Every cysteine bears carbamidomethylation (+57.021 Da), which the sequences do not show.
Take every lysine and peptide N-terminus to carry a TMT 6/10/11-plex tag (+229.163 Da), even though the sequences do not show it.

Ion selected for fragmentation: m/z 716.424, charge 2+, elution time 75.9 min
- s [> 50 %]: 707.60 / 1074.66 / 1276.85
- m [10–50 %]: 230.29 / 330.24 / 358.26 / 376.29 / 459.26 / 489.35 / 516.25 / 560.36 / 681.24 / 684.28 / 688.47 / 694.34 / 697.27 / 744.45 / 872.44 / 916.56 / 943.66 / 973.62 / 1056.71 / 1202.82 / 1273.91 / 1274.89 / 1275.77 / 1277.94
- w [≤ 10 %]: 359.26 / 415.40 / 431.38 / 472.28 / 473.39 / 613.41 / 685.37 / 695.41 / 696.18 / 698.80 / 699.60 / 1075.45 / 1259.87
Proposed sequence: QTGPMQALK - very strong
Formula: C57[13C]8H112N14[15N]2O17S
Bond coverage: 8 of 8
Protein match: WD40 repeat-containing protein SMU1 (PAPYR_6118, A0ABQ8UKC7)
Precursor neutral mass: 1430.833 Da
Ions assigned:
330.24	a1
358.26	b1
376.29	y1
431.38	a2
459.26	b2
472.28	y2-NH3
489.35	y2
516.25	b3
560.36	y3
613.41	b4
688.47	y4
707.60	precursor-H2O^2+
744.45	b5
872.44	b6
916.56	y6
973.62	y7
1056.71	b8
1074.66	y8

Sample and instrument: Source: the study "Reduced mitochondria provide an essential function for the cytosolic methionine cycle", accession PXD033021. Species sampled: Paratrimastix pyriformis. Proteins were digested with trypsin. Setup: Orbitrap Fusion, CID. The fragment scans are low resolution (about ±0.5 m/z).